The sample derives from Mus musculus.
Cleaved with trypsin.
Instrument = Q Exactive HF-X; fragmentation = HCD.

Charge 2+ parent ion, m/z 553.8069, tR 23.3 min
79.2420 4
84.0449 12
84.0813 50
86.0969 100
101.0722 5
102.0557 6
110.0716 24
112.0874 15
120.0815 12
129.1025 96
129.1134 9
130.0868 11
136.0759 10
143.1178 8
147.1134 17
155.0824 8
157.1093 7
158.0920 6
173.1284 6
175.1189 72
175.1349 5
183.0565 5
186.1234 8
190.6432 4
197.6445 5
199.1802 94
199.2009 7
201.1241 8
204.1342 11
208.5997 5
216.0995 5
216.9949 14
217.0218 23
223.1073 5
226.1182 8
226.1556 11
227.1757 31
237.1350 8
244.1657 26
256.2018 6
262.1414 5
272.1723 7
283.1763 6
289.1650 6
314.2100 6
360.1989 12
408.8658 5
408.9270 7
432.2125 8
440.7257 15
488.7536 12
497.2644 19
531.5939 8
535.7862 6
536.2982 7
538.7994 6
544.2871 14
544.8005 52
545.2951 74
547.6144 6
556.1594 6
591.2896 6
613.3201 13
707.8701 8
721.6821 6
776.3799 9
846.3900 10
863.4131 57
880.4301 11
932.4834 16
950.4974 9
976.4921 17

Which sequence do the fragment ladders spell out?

The precursor appears at m/z 553.8069 with charge 2+; its neutral mass is 1105.599 Da.

y ions read from the C-terminal end; the starting point is water plus a proton (19.018):
y1 175.1189: +156.1011 = R
y2 289.1650: +114.0461 = N
y3 360.1989: +71.0339 = A
y? 880.4301: +520.2312 = a gap, left open
The whole peptide (MH+) lies 226.18 above the last y ion, matching tentatively L/I + L/I

The b series is read from the N-terminus and starts from a proton (1.007):
b2 227.1757: +226.1684 = tentatively L/I + L/I
b3 314.2100: +87.0343 = S
b? 932.4834: +618.2734 = a gap, left open
Final b -> MH+ less water: 156.11 = R

Joining the ladders at b 314.2100 and y 360.1989: 433.20 = a gap, left open

Combined: <gap 226.1684>S<gap 433.20>ANR. These steps give only the mass of each gap.

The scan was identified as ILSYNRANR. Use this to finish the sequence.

226.1684 Da is IL, whose residues add up to 226.168.
433.20 Da is YNR, whose residues add up to 433.207.
Calculated mass 1105.599 Da; observed 1105.599 Da.

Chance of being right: 0.99
Fragment annotation: 175.1189 -> y1+, 289.1650 -> y2+, 360.1989 -> y3+, 880.4301 -> y7+, 440.7257 -> y7++, 497.2644 -> y8++, 227.1757 -> b2+, 314.2100 -> b3+, 932.4834 -> b8+, 157.1093 -> y1-H2O+, 158.0920 -> y1-NH3+, 613.3201 -> y5-NH3+, 776.3799 -> y6-NH3+, 863.4131 -> y7-NH3+, 432.2125 -> y7-NH3++, 976.4921 -> y8-NH3+, 488.7536 -> y8-NH3++, 199.1802 -> a2+, 544.8005 -> precursor-H2O++, 545.2951 -> precursor-NH3++, 173.1284 -> internal-LS-CO, 201.1241 -> internal-LS, 86.0969 -> imm. L/I, 112.0874 -> imm. R-NH3, 129.1134 -> imm. R, 136.0759 -> imm. Y